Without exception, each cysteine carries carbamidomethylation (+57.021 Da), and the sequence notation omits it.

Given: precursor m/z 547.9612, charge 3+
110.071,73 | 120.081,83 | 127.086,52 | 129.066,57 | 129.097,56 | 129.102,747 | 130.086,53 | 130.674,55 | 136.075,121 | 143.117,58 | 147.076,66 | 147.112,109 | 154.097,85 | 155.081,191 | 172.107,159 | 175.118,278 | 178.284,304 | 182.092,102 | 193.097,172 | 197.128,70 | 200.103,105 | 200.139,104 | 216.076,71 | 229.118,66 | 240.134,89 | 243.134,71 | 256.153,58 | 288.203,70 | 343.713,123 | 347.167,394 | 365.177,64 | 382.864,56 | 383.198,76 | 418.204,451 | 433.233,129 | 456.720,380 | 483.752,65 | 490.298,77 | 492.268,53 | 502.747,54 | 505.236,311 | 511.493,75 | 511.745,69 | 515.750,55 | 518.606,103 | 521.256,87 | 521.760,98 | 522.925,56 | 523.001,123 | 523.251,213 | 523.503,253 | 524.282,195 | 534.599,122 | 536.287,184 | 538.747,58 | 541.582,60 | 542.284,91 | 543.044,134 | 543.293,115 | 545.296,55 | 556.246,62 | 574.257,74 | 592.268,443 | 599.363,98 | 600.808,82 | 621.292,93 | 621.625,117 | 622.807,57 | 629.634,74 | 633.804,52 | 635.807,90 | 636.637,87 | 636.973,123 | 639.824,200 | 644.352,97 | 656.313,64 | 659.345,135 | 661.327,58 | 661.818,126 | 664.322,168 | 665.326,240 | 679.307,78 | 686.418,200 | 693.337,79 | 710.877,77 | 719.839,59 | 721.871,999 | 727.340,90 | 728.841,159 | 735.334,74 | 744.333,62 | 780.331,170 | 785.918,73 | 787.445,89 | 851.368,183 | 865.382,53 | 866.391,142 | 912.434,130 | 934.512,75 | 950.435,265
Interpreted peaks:
110.071	immonium H
120.081	immonium F
175.118	y1
200.139	b2
288.203	y2
483.752	b8-NH3++
492.268	b8++
524.282	y12+++
536.287	y8++
542.284	precursor-NH3+++
600.808	y9++
659.345	y5
665.326	y10++
721.871	y11++
785.918	y12++
787.445	y6
934.512	y7
Candidate sequences: {"AKLEEHFKNQELR": 0.99}
Mods: none; Precursor mass error: -1.0 ppm; Backbone bonds with an ion: 10 of 12; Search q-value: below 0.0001; Source protein: Importin-5 (IPO5, O00410); Taxon: Homo sapiens; Measured neutral mass: 1640.862 Da

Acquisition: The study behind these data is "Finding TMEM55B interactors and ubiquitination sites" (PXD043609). Organism of origin: Homo sapiens. Protease used: trypsin. Mass spectrometer Orbitrap Fusion Lumos, fragmentation HCD.